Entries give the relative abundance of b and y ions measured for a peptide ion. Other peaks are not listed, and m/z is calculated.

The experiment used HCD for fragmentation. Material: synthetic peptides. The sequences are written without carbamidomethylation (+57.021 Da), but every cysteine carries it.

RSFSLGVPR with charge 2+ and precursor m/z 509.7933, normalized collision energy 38
[175.119,81] y1
[239.624,1] b4^2
[244.140,7] b2
[271.176,1] y5^2
[272.172,55] y2
[296.166,2] b5^2
[324.677,3] b6^2
[371.240,6] y3
[388.227,1] y7^2
[391.209,4] b3
[422.737,2] b8^2
[428.262,32] y4
[478.241,17] b4
[541.346,22] y5
[591.325,9] b5
[628.378,39] y6
[648.346,100] b6
[747.415,76] b7
[775.446,45] y7
[844.468,17] b8
[862.478,92] y8

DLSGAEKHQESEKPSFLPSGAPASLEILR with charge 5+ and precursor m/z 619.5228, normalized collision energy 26
[175.119,12] y1
[229.118,17] b2
[288.203,12] y2
[316.150,4] b3
[322.211,9] y5^2
[365.727,4] y6^2
[373.172,1] b4
[401.287,37] y3
[444.209,2] b5
[449.771,100] y8^2
[483.736,3] b9^2
[530.330,93] y4
[548.257,4] b10^2
[573.251,2] b6
[590.948,1] b16^3
[591.773,2] b11^2
[605.843,3] y12^2
[628.643,10] b17^3
[643.414,33] y5
[656.294,3] b12^2
[660.994,4] b18^3
[690.004,4] b19^3
[709.011,42] b20^3
[720.342,3] b13^2
[730.446,70] y6
[732.690,86] b21^3
[765.041,7] b22^3
[788.720,11] b23^3
[801.483,29] y7
[812.384,8] b15^2
[817.731,4] b24^3
[855.426,1] b25^3
[885.918,3] b16^2
[898.536,19] y8
[942.460,25] b17^2
[1034.503,3] b19^2
[1063.013,7] b20^2
[1098.532,31] b21^2

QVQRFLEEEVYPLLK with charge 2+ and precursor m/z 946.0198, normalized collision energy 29
[147.113,15] y1
[260.197,24] y2
[470.334,100] y4
[515.769,2] b8^2
[580.291,32] b9^2
[629.825,27] b10^2
[633.397,22] y5
[711.357,17] b11^2
[732.465,6] y6
[759.883,9] b12^2
[772.446,3] b6
[816.425,7] b13^2
[861.508,6] y7
[872.967,3] b14^2
[901.489,8] b7
[990.551,7] y8
[1030.532,5] b8
[1159.574,17] b9
[1258.643,30] b10
[1421.706,65] b11
[1631.843,9] b13
[1744.927,5] b14

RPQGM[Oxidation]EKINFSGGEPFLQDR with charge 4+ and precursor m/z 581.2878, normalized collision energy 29
[175.119,13] y1
[254.161,7] b2
[266.148,3] y4^2
[290.146,6] y2
[339.682,2] y5^2
[382.220,4] b3
[388.208,100] y6^2
[418.204,33] y3
[422.211,2] b7^2
[439.241,1] b4
[473.566,2] b13^3
[478.753,2] b8^2
[531.289,67] y4
[535.774,10] b9^2
[548.931,2] b15^3
[553.267,8] y10^2
[609.308,9] b10^2
[626.801,3] y11^2
[652.824,10] b11^2
[678.357,44] y5
[681.335,7] b12^2
[683.823,2] y12^2
[709.846,21] b13^2
[715.319,6] b6
[740.365,1] y13^2
[774.367,54] b14^2
[775.410,75] y6
[843.414,3] b7
[896.428,7] b16^2
[942.451,3] y16^2
[956.498,3] b8
[1070.541,1] b9

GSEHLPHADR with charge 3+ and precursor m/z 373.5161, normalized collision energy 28
[145.061,18] b2
[175.119,35] y1
[249.625,18] y4^2
[290.146,11] y2
[298.151,37] y5^2
[354.693,15] y6^2
[361.183,62] y3
[379.683,19] b7^2
[423.222,21] y7^2
[487.744,16] y8^2
[498.242,31] y4
[595.295,100] y5
[708.379,14] y6

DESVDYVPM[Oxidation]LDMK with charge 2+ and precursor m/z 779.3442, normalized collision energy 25
[147.113,2] y1
[245.077,25] b2
[278.153,3] y2
[332.109,20] b3
[393.180,5] y3
[431.177,4] b4
[506.264,2] y4
[546.204,10] b5
[564.259,3] y9^2
[613.793,1] y10^2
[653.300,2] y5
[657.309,3] y11^2
[709.268,10] b6
[750.352,100] y6
[808.336,8] b7
[849.421,26] y7
[1012.484,23] y8
[1127.511,65] y9
[1165.508,1] b10
[1226.580,12] y10
[1313.612,7] y11

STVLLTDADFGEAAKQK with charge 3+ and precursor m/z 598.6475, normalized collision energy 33
[147.113,22] y1
[189.087,55] b2
[275.171,14] y2
[288.155,47] b3
[401.239,16] b4
[403.266,24] y3
[439.740,22] y8^2
[474.303,23] y4
[532.772,29] y10^2
[545.341,32] y5
[590.286,25] y11^2
[640.810,100] y12^2
[674.383,7] y6
[697.352,87] y13^2
[731.405,84] y7
[753.894,54] y14^2
[803.428,16] y15^2
[878.473,60] y8
[993.500,52] y9
[1064.537,33] y10
[1179.564,36] y11
[1280.612,42] y12

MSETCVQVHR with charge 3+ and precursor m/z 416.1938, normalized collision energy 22
[156.593,1] y2^2
[175.119,6] y1
[206.127,1] y3^2
[219.080,7] b2
[270.156,1] y4^2
[312.178,10] y2
[319.690,1] y5^2
[348.122,1] b3
[399.706,6] y6^2
[411.246,13] y3
[449.170,1] b4
[450.229,24] y7^2
[514.751,20] y8^2
[539.305,18] y4
[558.267,100] y9^2
[609.201,2] b5
[638.373,7] y5
[708.269,1] b6
[798.404,6] y6
[899.452,6] y7

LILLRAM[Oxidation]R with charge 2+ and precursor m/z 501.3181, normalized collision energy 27
[175.119,100] y1
[227.175,91] b2
[275.150,6] y4^2
[340.259,15] b3
[388.234,16] y6^2
[393.191,13] y3
[444.776,12] y7^2
[549.293,9] y4
[609.445,12] b5
[775.461,8] y6
[827.517,38] b7

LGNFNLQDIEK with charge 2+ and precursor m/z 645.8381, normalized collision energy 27
[147.113,30] y1
[171.113,31] b2
[276.155,35] y2
[285.156,73] b3
[373.208,1] y6^2
[389.239,23] y3
[430.230,1] y7^2
[432.224,18] b4
[503.764,10] y8^2
[504.266,55] y4
[546.267,13] b5
[560.785,17] y9^2
[589.296,6] y10^2
[632.325,81] y5
[659.351,9] b6
[745.409,65] y6
[787.410,3] b7
[859.452,100] y7
[902.437,6] b8
[1006.520,48] y8
[1015.521,2] b9
[1120.563,16] y9
[1144.563,3] b10
[1177.585,39] y10

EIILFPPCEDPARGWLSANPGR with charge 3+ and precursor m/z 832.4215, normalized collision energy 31
[175.119,5] y1
[243.134,14] b2
[329.193,2] y3
[356.218,15] b3
[469.302,4] b4
[616.370,3] b5
[641.344,23] y12^2
[891.921,13] y16^2
[940.447,100] y17^2
[1013.981,26] y18^2
[1070.523,12] y19^2
[1127.065,8] y20^2

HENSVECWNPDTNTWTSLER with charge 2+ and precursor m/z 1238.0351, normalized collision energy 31
[175.119,35] y1
[267.109,100] b2
[304.162,15] y2
[381.152,28] b3
[417.246,5] y3
[468.184,31] b4
[504.278,25] y4
[567.252,37] b5
[605.325,32] y5
[696.295,61] b6
[791.405,25] y6
[856.325,33] b7
[892.452,19] y7
[1006.495,15] y8
[1042.405,32] b8
[1107.543,52] y9
[1156.448,64] b9
[1222.570,8] y10
[1319.623,99] y11
[1368.527,13] b11
[1433.666,33] y12
[1619.745,5] y13

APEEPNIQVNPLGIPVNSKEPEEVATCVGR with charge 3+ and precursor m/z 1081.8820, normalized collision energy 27
[169.097,7] b2
[175.119,1] y1
[232.140,2] y2
[298.140,9] b3
[331.209,1] y3
[427.182,33] b4
[491.239,2] y4
[524.235,1] b5
[559.269,2] y10^2
[592.287,3] y5
[638.278,4] b6
[663.324,8] y6
[687.838,3] y12^2
[731.354,4] y13^2
[751.362,12] b7
[762.393,5] y7
[788.375,6] y14^2
[837.909,2] y15^2
[879.421,7] b8
[886.436,100] y16^2
[891.435,4] y8
[942.978,5] y17^2
[971.489,10] y18^2
[978.489,11] b9
[1028.031,2] y19^2
[1064.058,9] b20^2
[1076.557,62] y20^2
[1092.532,17] b10
[1117.531,41] y10
[1133.578,26] y21^2
[1177.105,1] b22^2
[1183.113,10] y22^2
[1246.573,14] y11
[1247.142,18] y23^2
[1302.669,2] b12
[1303.684,7] y24^2
[1359.690,6] b13
[1360.705,8] y25^2
[1374.668,3] y12
[1409.232,43] y26^2
[1461.700,2] y13
[1472.774,18] b14
[1473.753,15] y27^2
[1538.274,4] y28^2
[1575.743,3] y14
[1668.896,1] b16
[1674.812,1] y15
[1771.864,15] y16
[1782.938,1] b17